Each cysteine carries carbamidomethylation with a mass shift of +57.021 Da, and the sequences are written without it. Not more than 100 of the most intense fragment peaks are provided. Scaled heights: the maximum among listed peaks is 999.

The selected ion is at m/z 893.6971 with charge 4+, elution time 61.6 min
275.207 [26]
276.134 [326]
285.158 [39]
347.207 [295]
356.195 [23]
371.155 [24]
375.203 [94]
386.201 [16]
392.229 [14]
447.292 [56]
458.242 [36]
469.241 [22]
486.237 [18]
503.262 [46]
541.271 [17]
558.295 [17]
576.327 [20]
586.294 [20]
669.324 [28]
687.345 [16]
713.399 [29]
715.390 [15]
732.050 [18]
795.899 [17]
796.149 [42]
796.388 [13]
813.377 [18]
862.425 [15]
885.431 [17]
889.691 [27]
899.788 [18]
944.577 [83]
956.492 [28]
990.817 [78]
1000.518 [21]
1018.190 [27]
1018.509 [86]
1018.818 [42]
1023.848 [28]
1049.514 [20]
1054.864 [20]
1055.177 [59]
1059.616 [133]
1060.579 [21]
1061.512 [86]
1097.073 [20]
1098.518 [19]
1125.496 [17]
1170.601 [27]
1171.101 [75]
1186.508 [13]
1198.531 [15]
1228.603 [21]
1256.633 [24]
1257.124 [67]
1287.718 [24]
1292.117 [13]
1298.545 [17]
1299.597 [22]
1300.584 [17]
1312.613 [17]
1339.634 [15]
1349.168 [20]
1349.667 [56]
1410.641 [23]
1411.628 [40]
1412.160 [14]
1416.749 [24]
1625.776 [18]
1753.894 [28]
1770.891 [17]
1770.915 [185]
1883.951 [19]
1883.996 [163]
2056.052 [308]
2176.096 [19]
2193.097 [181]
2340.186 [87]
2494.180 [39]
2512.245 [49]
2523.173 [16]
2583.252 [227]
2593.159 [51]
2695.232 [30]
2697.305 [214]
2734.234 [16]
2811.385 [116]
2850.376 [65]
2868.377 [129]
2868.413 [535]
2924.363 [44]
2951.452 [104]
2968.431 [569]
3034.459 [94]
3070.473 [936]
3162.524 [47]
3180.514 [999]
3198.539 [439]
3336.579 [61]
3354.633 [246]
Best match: FAGVQTTGLNAGDFHGDIPQEEIDDRLVEATKK (high, 99%)
Modifications: none
Theoretical neutral mass: 3570.7591 Da
Mass error: +0.1 ppm
Explained intensity: 55%
Bonds covered: 20 of 32
Protein match: DCG1 protein (SMACR_06924, A0A8S8ZVU8)
Location: 171-203
Organism: Sordaria macrospora
Fragment annotation:
3180.514: y29-NH3
2968.431: y27
276.134: b3
2056.052: y18
347.207: a4
2583.252: y23
2697.305: y24
1770.915: y15
2193.097: y19
1883.996: y16
1059.616: y9
2951.452: y27-NH3
375.203: b4
2340.186: y20
944.577: y8
1257.124: y22(2+) iso1
2850.376: y26-NH3
3336.579: y31-NH3
447.292: y4
1349.667: y24(2+) iso1
2512.245: y22
503.262: b5
2494.180: y22-H2O
956.492: y26(3+)
1753.894: y15-NH3
1023.848: y28(3+)
1170.601: y20(2+)
275.207: y2
1416.749: y12
1256.633: y22(2+)
1287.718: y11
356.195: int AGVQ
586.294: b6-H2O
1349.168: y24(2+)
1097.073: y19(2+)
576.327: y5
2176.096: y19-NH3
486.237: b5-NH3
899.788: y24(3+)
386.201: int GVQT
687.345: b7-H2O
1292.117: y23(2+)

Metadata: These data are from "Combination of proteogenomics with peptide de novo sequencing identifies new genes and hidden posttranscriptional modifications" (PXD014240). The analysed material came from Sordaria macrospora. Conditions of this sample: strain: R19027 (wild type); genotype: wild type; genome: PRJNA391581; material: mycelium; time: 7 days; medium: BMM liquid medium; method: trypsin digestion, pH 8. The proteins were cleaved with trypsin.